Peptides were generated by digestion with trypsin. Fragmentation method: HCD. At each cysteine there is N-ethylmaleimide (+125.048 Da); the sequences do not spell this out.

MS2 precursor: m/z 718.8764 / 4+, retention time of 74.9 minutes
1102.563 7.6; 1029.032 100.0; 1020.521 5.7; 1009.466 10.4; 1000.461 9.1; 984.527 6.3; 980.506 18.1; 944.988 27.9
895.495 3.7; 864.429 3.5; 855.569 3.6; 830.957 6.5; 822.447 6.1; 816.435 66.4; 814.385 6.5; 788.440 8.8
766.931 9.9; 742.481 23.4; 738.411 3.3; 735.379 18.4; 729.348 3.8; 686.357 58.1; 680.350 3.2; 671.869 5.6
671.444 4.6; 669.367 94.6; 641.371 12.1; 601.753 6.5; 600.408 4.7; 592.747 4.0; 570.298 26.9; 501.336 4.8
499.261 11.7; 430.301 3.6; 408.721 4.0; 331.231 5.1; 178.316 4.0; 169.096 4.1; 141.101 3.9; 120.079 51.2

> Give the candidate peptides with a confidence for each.
RINDAVFPACQGGPHNNTIAAVAVALK - firm, 99%

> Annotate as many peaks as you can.
y3 = 331.231; y4 = 430.301; y5 = 501.336; y6 = 600.408; y7 = 671.444; y8 = 742.481; y9 = 855.569; y16++ = 766.931; y17++ = 830.957; y18++ = 944.988; y19++ = 980.506; y20++ = 1029.032; y20+++ = 686.357; y21++ = 1102.563; y21+++ = 735.379; b4 = 499.261; b5 = 570.298; b6 = 669.367; b7 = 816.435; b7++ = 408.721; b9 = 984.527; b18++ = 1009.466; y17-NH3++ = 822.447; y20-NH3++ = 1020.521; b18-H2O++ = 1000.461; a6 = 641.371; a7 = 788.440; PA-CO internal = 141.101; PA internal = 169.096; imm F = 120.079

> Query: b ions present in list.
b4, b5, b6, b7, b9 and b18.

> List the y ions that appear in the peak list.
y3, y4, y5, y6, y7, y8, y9, y16, y17, y18, y19, y20 and y21.